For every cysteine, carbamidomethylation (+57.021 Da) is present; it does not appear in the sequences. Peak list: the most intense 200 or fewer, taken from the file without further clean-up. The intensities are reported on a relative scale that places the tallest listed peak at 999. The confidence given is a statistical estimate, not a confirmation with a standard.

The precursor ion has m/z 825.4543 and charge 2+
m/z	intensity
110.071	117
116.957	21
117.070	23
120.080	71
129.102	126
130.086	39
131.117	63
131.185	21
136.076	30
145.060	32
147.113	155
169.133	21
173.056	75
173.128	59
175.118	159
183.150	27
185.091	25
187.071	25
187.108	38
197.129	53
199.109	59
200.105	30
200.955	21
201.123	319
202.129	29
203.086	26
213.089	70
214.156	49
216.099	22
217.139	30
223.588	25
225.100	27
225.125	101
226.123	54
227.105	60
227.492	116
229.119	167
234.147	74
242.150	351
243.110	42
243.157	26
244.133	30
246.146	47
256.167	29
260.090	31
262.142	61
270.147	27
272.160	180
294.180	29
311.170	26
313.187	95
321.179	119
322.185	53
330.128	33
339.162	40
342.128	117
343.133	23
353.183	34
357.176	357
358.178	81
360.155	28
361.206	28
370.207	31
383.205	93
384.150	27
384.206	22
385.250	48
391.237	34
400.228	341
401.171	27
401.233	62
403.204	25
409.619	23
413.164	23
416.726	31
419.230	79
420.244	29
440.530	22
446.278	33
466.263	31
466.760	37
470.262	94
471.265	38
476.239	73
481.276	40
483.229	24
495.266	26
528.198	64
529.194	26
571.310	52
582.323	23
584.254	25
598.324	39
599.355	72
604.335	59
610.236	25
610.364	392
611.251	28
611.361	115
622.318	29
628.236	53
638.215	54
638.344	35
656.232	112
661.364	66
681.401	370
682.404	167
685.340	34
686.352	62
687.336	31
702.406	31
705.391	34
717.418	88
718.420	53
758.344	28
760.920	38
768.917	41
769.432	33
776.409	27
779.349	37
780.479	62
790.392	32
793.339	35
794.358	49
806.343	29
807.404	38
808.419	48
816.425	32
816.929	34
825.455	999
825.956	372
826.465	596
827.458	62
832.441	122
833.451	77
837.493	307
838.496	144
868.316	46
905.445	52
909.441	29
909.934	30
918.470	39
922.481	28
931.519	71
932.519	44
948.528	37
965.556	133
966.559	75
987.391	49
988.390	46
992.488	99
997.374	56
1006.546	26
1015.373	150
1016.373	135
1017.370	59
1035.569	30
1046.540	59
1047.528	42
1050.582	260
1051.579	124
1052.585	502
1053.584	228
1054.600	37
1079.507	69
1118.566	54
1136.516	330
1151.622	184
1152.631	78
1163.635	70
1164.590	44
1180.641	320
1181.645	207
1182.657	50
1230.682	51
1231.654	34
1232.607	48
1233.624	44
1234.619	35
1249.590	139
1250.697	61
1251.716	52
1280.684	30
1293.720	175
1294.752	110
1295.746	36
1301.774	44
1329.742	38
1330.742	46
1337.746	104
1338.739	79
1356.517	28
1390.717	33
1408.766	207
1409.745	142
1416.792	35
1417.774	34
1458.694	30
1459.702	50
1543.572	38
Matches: {"DLQLQSQGVAPLPQR": "99%"}
Modified residues: none; Molecular formula: C71H120N22O23; Error: +2.7 ppm; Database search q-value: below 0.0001; Protein: Envoplakin (EVPL, E1B9N6); Position in protein: 394-408; Neutral mass: 1648.894 Da
Peak annotations: 175.12 is y1, 201.12 is a2, 229.12 is b2, 339.16 is b3-H2O, 357.18 is b3, 358.18 is b3 13C, 370.21 is QLQ internal, 383.21 is y3-NH3, 384.21 is y3-NH3 13C, 400.23 is y3, 401.23 is y3 13C, 470.26 is b4, 471.27 is b4 13C, 598.32 is b5, 610.36 is y5, 681.40 is y6, 682.40 is y6 13C, 685.34 is b6, 780.48 is y7, 825.46 is precursor++, 825.96 is precursor++ 13C, 837.49 is y8, 838.50 is y8 13C, 948.53 is y9-NH3, 965.56 is y9, 966.56 is y9 13C, 1035.57 is y10-NH3, 1052.59 is y10, 1053.58 is y10 13C, 1163.64 is y11-NH3, 1180.64 is y11, 1181.65 is y11 13C, 1182.66 is y11 13C2, 1250.70 is b12, 1293.72 is y12
Likely co-fragmented peptide: DGSGDSHPDFPEDADVDLKDVDK [z=3] - 147.11 is y1, 173.06 is b2, 361.21 is y3, 717.42 is y6, 832.44 is y7, 1015.37 is b10, 1046.54 is y9, 1458.69 is y13

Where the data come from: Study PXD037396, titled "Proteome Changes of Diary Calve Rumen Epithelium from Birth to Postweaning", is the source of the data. The sample derives from Bos taurus. Recorded for this sample: strain: Holstein; material: rumen epithelium. Digestion was done with trypsin. Spectra were acquired by HCD fragmentation; the instrument was Q Exactive HF.